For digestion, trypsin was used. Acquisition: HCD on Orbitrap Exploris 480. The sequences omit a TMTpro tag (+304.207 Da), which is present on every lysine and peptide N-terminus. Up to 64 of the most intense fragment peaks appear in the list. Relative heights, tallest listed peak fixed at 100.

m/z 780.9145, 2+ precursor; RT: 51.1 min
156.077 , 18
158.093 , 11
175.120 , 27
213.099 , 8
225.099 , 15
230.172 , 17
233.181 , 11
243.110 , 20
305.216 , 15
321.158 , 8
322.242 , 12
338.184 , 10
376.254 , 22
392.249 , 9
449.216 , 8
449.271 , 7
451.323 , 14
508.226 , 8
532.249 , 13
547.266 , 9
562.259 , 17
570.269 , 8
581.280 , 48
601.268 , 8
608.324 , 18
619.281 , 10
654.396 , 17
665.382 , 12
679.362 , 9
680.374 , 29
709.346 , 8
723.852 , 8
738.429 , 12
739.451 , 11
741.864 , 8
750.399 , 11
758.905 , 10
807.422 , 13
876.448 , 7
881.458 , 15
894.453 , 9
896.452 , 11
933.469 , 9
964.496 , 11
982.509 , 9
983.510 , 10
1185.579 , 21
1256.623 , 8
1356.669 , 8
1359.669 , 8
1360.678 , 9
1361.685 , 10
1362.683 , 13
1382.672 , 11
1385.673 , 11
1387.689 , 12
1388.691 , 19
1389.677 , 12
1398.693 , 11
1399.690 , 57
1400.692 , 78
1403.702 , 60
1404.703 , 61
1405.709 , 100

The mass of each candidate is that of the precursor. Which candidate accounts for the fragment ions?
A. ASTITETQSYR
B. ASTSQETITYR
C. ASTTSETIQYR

Best fit: C

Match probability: 0.99
Ions assigned:
* 680.374 = y5
* 175.120 = y1
* 376.254 = b1
* 1185.579 = y10
* 881.458 = b6
* 305.216 = cleaved tag
* 665.382 = b4
* 158.093 = y1-NH3
* 964.496 = b7-H2O
* 896.452 = y7
* 983.510 = b7 M+1
* 338.184 = y2
* 982.509 = b7
* 321.158 = y2-NH3
* 449.216 = y3-NH3